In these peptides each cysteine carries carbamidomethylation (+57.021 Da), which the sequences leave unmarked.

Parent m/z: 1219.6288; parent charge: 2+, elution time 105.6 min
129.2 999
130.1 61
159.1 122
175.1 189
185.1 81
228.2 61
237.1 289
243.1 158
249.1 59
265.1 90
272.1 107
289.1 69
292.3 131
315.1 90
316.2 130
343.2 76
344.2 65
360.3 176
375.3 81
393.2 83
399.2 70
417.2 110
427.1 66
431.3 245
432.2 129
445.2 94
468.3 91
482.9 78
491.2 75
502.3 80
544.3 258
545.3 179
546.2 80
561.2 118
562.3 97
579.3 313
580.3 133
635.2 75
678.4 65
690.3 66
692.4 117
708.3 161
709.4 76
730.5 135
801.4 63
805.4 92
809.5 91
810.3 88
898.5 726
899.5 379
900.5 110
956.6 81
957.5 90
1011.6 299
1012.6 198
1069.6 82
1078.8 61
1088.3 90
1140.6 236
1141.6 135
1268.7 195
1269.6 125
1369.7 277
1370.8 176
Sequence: TYKWETFLTQELPAWLAANR (secure)
Monoisotopic mass: 2437.2430 Da
Mass error: +0.0 ppm
Cleavages seen: 18 of 19
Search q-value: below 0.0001
Taxon: Mycolicibacterium smegmatis
Matched peaks: 159.1: imm W, 175.1: y1, 237.1: a2, 265.1: b2, 272.1: y2-NH3, 289.1: y2, 343.2: y3-NH3, 360.3: y3, 375.3: b3-H2O, 393.2: b3, 431.3: y4, 544.3: y5, 561.2: b4-H2O, 579.3: b4, 580.3: b4 isotope, 690.3: b5-H2O, 708.3: b5, 709.4: b5 isotope, 730.5: y6, 801.4: y7, 809.5: b6, 898.5: y8, 899.5: y8 isotope, 956.6: b7, 1011.6: y9, 1012.6: y9 isotope, 1069.6: b8, 1078.8: y18-H2O 2+, 1140.6: y10, 1141.6: y10 isotope, 1268.7: y11, 1269.6: y11 isotope, 1369.7: y12, 1370.8: y12 isotope

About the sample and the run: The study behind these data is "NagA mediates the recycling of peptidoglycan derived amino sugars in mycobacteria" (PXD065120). Biological source: Mycolicibacterium smegmatis. Proteins were proteolysed with trypsin. Measured on Orbitrap Fusion. MS2 resolution: low (0.5 m/z tolerance).